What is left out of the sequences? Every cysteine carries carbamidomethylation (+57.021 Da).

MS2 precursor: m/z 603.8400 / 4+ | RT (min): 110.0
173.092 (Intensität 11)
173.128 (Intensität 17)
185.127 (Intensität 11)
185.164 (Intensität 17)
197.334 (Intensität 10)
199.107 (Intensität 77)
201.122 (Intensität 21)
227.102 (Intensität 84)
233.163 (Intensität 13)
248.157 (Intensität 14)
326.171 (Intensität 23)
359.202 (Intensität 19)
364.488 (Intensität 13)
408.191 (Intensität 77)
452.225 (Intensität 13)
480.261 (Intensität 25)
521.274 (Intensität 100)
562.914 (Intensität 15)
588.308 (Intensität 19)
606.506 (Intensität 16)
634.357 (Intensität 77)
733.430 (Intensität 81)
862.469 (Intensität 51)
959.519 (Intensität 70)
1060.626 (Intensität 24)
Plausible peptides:
1. LSAEHKEFITALIPEVILCTK (0.90)
PTMs: only the fixed ones
Formula: C110H182N26O32S
Theoretical neutral mass: 2411.3134 Da
Intensity explained: 82%
Bond coverage: 8 of 20
Measured neutral mass: 2411.331 Da
Residues whose order the peaks leave open: L1-S2, A3-I13, T20-K21
Matched peaks: 248.157: y2; 408.191: y3; 521.274: y4; 634.357: y5; 733.430: y6; 862.469: y7; 959.519: y8; 480.261: y8^2; 201.122: b2; 173.128: a2; 173.092: TA internal; 185.127: AL internal; 199.107: PE-CO internal; 227.102: PE internal; 326.171: PEV internal

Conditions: The sample was prepared from Homo sapiens. HEK cells SILAC-labelled and pulsed with azidohomoalanine; newly synthesized proteins enriched by click chemistry (BONCAT) or whole lysate used; tryptic peptides fractionated by HILIC; LC-MS/MS on Q Exactive. Recorded for this sample: material: cultured cells; fraction: HILIC fraction 12. Proteolysis: trypsin. Which fragmentation method? HCD.